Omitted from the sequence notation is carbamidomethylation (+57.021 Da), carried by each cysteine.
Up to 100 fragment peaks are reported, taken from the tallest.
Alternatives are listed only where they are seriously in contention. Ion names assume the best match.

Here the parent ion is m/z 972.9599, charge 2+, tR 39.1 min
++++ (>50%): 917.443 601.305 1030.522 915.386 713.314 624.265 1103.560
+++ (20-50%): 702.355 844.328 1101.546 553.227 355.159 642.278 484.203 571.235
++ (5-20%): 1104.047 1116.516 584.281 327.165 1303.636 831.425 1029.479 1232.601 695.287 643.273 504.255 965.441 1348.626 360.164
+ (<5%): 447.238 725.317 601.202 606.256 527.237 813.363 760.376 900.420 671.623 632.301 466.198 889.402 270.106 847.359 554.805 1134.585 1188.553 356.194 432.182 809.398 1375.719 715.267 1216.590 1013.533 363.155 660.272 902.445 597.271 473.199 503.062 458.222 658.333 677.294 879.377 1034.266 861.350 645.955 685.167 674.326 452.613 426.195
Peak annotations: 447.238 (y4), 504.255 (y5), 601.305 (y6), 702.355 (y7), 917.443 (y9), 1030.522 (y10), 1101.546 (y11), 1232.601 (y12), 1303.636 (y13), 355.159 (b4), 484.203 (b5), 571.235 (b6), 642.278 (b7), 713.314 (b8), 915.386 (b10), 584.281 (y6-NH3), 900.420 (y9-NH3), 466.198 (b5-H2O), 553.227 (b6-H2O), 624.265 (b7-H2O), 695.287 (b8-H2O), 327.165 (a4)
Likeliest peptide: TN(-nh3)GVESAAMAISQTPGSNAR, 0.70

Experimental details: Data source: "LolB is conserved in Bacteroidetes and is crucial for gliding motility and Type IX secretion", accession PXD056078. Derived from Flavobacterium johnsoniae. Proteins were proteolysed with trypsin. Run on timsTOF Pro.